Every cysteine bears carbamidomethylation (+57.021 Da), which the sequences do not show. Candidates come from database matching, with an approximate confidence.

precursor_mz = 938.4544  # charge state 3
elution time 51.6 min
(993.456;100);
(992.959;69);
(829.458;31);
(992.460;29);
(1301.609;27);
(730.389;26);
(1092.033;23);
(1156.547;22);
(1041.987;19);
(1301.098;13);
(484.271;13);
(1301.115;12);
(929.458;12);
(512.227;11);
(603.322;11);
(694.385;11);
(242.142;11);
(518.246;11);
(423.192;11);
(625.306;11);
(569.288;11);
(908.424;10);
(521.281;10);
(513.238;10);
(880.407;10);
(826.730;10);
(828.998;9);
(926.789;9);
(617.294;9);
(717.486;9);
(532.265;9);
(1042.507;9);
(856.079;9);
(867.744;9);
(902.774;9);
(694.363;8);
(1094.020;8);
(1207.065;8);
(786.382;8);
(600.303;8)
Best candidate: IVSTTEVVPALDDLN(deam)SHVTCSVYHR
Confidence: low, 50%
Fragment annotation:
(993.456;100) [y17^2 13C];
(992.959;69) [y17^2];
(829.458;31) [b8];
(992.460;29) [none];
(1301.609;27) [y23^2 13C];
(730.389;26) [b7];
(1092.033;23) [y19^2];
(1156.547;22) [y20^2];
(1041.987;19) [none];
(1301.098;13) [none];
(484.271;13) [b5-H2O];
(1301.115;12) [y23^2];
(929.458;12) [none];
(512.227;11) [none];
(603.322;11) [none];
(694.385;11) [none];
(242.142;11) [none];
(518.246;11) [none];
(423.192;11) [none];
(625.306;11) [none];
(569.288;11) [none];
(908.424;10) [none];
(521.281;10) [none];
(513.238;10) [none];
(880.407;10) [none];
(826.730;10) [none];
(828.998;9) [none];
(926.789;9) [none];
(617.294;9) [none];
(717.486;9) [none];
(532.265;9) [none];
(1042.507;9) [y18^2];
(856.079;9) [none];
(867.744;9) [y23^3];
(902.774;9) [none];
(694.363;8) [none];
(1094.020;8) [none];
(1207.065;8) [y21^2];
(786.382;8) [none];
(600.303;8) [none]

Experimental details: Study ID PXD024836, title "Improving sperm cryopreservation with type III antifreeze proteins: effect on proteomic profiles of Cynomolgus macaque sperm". Protein digestion was performed with trypsin. The peptides were measured on timsTOF Pro.